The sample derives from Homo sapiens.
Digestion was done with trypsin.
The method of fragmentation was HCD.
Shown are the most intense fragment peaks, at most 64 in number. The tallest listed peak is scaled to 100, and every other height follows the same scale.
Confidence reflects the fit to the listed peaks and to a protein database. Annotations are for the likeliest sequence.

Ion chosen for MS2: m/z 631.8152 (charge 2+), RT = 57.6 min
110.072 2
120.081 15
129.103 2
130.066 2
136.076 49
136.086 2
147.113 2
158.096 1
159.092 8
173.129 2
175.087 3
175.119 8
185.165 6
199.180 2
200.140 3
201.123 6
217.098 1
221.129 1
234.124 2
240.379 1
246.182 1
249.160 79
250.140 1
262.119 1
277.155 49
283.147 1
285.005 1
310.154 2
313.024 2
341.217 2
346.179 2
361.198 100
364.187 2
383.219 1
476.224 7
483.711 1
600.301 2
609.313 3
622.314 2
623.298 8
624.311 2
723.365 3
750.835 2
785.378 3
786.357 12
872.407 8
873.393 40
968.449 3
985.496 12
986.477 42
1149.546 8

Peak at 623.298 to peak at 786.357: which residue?
The difference is 163.059, which corresponds to tyrosine (Y), residue mass 163.063.

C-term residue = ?
Residue: arginine (R).

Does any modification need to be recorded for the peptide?
Yes. What should be reported: deamidation on N7.

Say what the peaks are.
175.119  y1 +R
361.198  y2 +W
476.224  y3 +N[Deamidated]
623.298  y4 +F
786.357  y5 +Y
873.393  y6 +S
986.477  y7 +L
1149.546  y8 +Y
277.155  b2 +LY
968.449  y7-H2O
622.314  b5-H2O
249.160  a2
173.129  LS-CO internal
201.123  LS internal
346.179  YLS-H2O internal
364.187  YLS internal
120.081  Imm-F
136.076  Imm-Y
159.092  Imm-W

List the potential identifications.
LYLSYFN[Deamidated]WR
Probability correct: 0.99
Runners-up: n/a

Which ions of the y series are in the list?
y1, y2, y3, y4, y5, y6, y7 and y8.

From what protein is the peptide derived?
4-galactosyl-N-acetylglucosaminide 3-alpha-L-fucosyltransferase 9 (FUT9, Q9Y231), residues 311 to 319.

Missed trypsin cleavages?
None present.